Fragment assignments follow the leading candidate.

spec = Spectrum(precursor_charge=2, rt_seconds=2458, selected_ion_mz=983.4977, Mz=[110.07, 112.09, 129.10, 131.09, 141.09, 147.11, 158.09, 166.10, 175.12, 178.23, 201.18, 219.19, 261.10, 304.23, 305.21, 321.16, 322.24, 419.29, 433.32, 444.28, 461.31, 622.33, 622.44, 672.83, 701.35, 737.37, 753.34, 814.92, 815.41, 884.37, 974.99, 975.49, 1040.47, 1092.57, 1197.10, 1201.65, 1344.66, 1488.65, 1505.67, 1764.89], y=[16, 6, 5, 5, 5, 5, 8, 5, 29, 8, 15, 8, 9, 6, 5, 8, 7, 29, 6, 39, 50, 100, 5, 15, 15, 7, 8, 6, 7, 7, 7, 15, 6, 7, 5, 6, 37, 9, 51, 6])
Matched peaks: 175.12 [y1] | 622.33 [y5] | 737.37 [y6] | 1505.67 [y12] | 753.34 [y12²⁺] | 461.31 [b1] | 1092.57 [b6] | 1344.66 [b8] | 672.83 [b8²⁺] | 701.35 [b9²⁺] | 814.92 [b11²⁺] | 158.09 [y1-NH3] | 321.16 [y2-NH3] | 1488.65 [y12-NH3] | 433.32 [a1] | 974.99 [precursor-NH3²⁺] | 110.07 [imm(H)] | 112.09 [imm(R-NH3)] | 305.21 [intact tag] | 815.41 [b11²⁺ isotope] | 975.49 [precursor-NH3²⁺ isotope]
Sequences that fit:
- [+304.2054]-RPPLC[+58.0055]YHN[+0.9840]GVQYR	0.90
Protein: Thrombospondin-1 (THBS1, Q28178)
Residues: 314-326
Neutral mass: 1964.981 Da

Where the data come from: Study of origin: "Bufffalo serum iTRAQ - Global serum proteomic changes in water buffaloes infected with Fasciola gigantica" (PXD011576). Organism: Bos taurus. Recorded for this sample: material: serum; extract: abundant protein depletion (ProteoMiner), tryptic peptides. Proteolysis: trypsin. The instrument was LTQ Orbitrap, and the fragmentation method was HCD.